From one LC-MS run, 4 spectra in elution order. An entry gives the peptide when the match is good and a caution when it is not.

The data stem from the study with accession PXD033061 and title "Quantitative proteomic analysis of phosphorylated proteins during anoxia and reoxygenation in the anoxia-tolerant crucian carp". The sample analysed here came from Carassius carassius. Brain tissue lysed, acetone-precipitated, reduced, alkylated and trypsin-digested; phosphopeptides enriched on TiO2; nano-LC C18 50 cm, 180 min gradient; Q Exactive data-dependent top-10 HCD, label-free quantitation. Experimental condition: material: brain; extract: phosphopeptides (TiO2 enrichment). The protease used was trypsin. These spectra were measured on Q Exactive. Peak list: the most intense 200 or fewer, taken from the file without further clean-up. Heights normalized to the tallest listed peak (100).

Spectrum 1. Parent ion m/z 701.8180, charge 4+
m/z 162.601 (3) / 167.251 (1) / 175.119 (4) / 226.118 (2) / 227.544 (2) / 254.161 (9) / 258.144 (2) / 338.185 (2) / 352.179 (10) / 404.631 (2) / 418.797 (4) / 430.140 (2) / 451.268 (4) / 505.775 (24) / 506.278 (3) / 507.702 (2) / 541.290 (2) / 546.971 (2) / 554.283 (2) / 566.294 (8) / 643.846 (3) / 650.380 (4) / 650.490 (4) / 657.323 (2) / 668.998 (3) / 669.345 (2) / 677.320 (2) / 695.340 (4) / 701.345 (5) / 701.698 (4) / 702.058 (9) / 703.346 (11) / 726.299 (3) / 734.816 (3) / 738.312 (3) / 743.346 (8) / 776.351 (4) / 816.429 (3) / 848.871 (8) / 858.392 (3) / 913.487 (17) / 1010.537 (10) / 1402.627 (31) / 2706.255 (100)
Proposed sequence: RPNADS[Phospho]DEEEDKGSIAPPIHDIYR
Posterior probability: 50%
Other candidates: RPNADSDEEEDKGS[Phospho]IAPPIHDIYR [45%]
Labelled peaks (first sequence):
m/z 175.119: y1
m/z 338.185: y2
m/z 451.268: y3
m/z 566.294: y4
m/z 352.179: y5++
m/z 816.429: y6
m/z 913.487: y7
m/z 1010.537: y8
m/z 505.775: y8++
m/z 541.290: y9++
m/z 695.340: y18+++
m/z 254.161: b2
m/z 738.312: b7-H3PO4
m/z 848.871: b16-H3PO4++
m/z 677.320: prec-H3PO4++++
m/z 1402.627: prec++
m/z 258.144: internal GSI
m/z 506.278: y8++ isotope

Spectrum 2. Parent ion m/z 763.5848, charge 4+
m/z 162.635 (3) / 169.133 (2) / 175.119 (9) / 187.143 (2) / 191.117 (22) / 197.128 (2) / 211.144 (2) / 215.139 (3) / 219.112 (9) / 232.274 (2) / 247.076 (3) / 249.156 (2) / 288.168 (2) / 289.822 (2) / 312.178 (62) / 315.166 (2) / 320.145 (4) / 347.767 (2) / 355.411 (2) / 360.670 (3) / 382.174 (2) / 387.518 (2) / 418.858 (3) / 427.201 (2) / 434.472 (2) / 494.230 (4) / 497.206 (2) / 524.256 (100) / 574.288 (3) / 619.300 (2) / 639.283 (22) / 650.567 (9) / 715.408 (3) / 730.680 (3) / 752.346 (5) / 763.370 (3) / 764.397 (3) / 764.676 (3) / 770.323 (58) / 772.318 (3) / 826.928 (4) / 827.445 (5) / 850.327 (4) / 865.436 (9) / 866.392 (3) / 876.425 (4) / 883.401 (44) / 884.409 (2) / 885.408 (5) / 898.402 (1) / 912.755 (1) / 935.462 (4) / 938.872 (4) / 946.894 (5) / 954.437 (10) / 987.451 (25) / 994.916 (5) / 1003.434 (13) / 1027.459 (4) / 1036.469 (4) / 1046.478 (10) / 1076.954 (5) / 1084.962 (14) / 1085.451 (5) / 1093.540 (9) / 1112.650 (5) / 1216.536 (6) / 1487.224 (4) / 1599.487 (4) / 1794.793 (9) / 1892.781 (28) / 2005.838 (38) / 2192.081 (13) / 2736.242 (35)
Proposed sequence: AFYDS[Phospho]EEERKVEQSNLYIMDPDHR
Posterior probability: 55%
Other candidates: AFYDSEEERKVEQS[Phospho]NLYIMDPDHR [45%]
Labelled peaks (first sequence):
m/z 175.119: y1
m/z 312.178: y2
m/z 427.201: y3
m/z 524.256: y4
m/z 639.283: y5
m/z 320.145: y5++
m/z 770.323: y6
m/z 883.401: y7
m/z 1046.478: y8
m/z 219.112: b2
m/z 382.174: b3
m/z 497.206: b4
m/z 1892.781: b15
m/z 946.894: b15++
m/z 2005.838: b16
m/z 1003.434: b16++
m/z 1084.962: b17++
m/z 866.392: y7-NH3
m/z 1794.793: b15-H3PO4
m/z 954.437: b16-H3PO4++
m/z 994.916: b16-NH3++
m/z 191.117: a2
m/z 247.076: internal MD
m/z 315.166: internal SNL
m/z 884.409: y7 isotope

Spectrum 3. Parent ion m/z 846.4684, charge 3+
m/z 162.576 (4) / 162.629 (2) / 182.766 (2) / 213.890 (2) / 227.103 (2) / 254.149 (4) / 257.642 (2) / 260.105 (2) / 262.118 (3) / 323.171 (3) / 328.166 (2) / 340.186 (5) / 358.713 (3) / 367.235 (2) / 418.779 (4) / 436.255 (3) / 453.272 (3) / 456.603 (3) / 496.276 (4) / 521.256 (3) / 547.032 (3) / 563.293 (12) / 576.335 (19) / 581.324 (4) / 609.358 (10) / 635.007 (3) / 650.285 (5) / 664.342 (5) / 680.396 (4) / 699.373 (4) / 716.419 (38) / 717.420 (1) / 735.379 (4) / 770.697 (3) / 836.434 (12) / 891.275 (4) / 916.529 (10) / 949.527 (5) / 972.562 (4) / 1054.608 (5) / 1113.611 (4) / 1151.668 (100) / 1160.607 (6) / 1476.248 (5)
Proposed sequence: ALS[Phospho]LELPELLQVPGPALPPLHPR
Posterior probability: 90%
Modified residues: phosphorylation on S3
Formula: C115H190N29O33P
Matched intensity: 65%
Labelled peaks:
m/z 716.419: y6
m/z 358.713: y6++
m/z 1054.608: y10
m/z 1151.668: y11
m/z 576.335: y11++
m/z 972.562: y18++
m/z 254.149: b3-H3PO4
m/z 367.235: b4-H3PO4
m/z 496.276: b5-H3PO4
m/z 609.358: b6-H3PO4
m/z 227.103: internal PE
m/z 323.171: internal PGPA
m/z 340.186: internal ELP
m/z 436.255: internal PGPAL
m/z 453.272: internal LELP
m/z 581.324: internal PELLQ
m/z 680.396: internal PELLQV
m/z 717.420: y6 isotope

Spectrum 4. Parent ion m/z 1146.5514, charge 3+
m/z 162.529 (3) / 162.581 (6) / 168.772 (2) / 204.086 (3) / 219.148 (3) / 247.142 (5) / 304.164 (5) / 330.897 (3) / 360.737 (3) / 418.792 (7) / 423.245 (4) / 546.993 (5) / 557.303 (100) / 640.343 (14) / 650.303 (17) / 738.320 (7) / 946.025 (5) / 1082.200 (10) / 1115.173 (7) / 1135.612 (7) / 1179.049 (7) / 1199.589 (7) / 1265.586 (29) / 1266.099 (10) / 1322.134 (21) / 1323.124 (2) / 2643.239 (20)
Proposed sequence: VFGFGSSILSSASNLISSAVQDESSTKT[Phospho]PPTSR
Posterior probability: 55%
Labelled peaks:
m/z 557.303: y5
m/z 738.320: y6
m/z 1265.586: y24++
m/z 2643.239: y25
m/z 1322.134: y25++
m/z 247.142: b2
m/z 304.164: b3
m/z 640.343: y6-H3PO4
m/z 219.148: a2